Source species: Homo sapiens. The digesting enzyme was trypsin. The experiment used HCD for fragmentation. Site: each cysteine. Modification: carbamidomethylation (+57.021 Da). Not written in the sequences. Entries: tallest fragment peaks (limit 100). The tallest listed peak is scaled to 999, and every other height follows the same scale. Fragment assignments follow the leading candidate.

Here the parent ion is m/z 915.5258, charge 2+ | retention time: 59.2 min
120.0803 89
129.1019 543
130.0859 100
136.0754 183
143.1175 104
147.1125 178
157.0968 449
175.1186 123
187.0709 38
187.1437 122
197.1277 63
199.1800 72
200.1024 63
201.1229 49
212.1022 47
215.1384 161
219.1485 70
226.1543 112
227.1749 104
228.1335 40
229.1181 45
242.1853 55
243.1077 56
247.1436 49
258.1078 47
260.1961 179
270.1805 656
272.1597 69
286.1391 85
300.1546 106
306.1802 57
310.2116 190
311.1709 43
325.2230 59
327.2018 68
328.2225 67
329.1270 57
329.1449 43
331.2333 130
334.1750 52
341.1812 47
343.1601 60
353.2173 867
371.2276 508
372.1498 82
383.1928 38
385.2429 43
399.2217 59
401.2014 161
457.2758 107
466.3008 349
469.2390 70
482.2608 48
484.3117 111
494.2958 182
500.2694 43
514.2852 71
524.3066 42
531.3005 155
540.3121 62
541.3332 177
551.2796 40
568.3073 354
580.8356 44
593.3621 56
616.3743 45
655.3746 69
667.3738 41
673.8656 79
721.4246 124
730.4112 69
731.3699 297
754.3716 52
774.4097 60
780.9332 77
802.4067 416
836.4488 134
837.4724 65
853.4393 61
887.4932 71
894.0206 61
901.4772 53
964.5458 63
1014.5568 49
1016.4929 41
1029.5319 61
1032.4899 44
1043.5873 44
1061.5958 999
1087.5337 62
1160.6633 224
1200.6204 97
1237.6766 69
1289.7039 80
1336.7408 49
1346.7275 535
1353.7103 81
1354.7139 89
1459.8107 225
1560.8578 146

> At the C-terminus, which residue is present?
Lysine, written K.

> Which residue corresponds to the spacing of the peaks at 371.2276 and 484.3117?
The observed gap, 113.0841, agrees with the residue mass of leucine or isoleucine (L/I), 113.0841.

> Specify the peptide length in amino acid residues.
The peptide has 16 residues.

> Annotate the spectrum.
147.1125,y1 +K
260.1961,y2 +L
331.2333,y3 +A
494.2958,y4 +Y
593.3621,y5 +V
721.4246,y6 +Q
836.4488,y7 +D
964.5458,y8 +K
1061.5958,y9 +P
531.3005,y9++
1160.6633,y10 +V
580.8356,y10++
1289.7039,y11 +E
1346.7275,y12 +G
673.8656,y12++
1459.8107,y13 +L
730.4112,y13++
1560.8578,y14 +T
780.9332,y14++
837.4724,y15++ +L
157.0968,b1 +[+43.0058]-I
270.1805,b2 +L
371.2276,b3 +T
484.3117,b4 +L
541.3332,b5 +G
1237.6766,b11
1336.7408,b12 +V
130.0859,y1-NH3
1043.5873,y9-H2O
353.2173,b3-H2O
466.3008,b4-H2O
129.1019,a1
242.1853,a2
187.0709,internal-GE
187.1437,internal-LT-CO
197.1277,internal-VP
201.1229,internal-EV-CO
215.1384,internal-LT
226.1543,internal-PK
228.1335,internal-QV
229.1181,internal-EV
272.1597,internal-TLG
286.1391,internal-GEV
300.1546,internal-LGE
310.2116,internal-LTL-H2O
325.2230,internal-VPK
328.2225,internal-LTL
334.1750,internal-VYA
341.1812,internal-PKD
343.1601,internal-DQV
383.1928,internal-GEVP
385.2429,internal-LTLG
399.2217,internal-LGEV
401.2014,internal-TLGE
469.2390,internal-PKDQ
568.3073,internal-PKDQV
731.3699,internal-PKDQVY
136.0754,immonium Y

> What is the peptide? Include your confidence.
1. [+43.0058]-ILTLGEVPKDQVYALK [confident]

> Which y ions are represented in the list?
y1, y2, y3, y4, y5, y6, y7, y8, y9, y10, y11, y12, y13, y14 and y15.

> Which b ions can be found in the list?
b1, b2, b3, b4, b5, b11 and b12.

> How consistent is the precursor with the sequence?
The theoretical value, m/z 915.5222, yields a relative error of +3.9 ppm.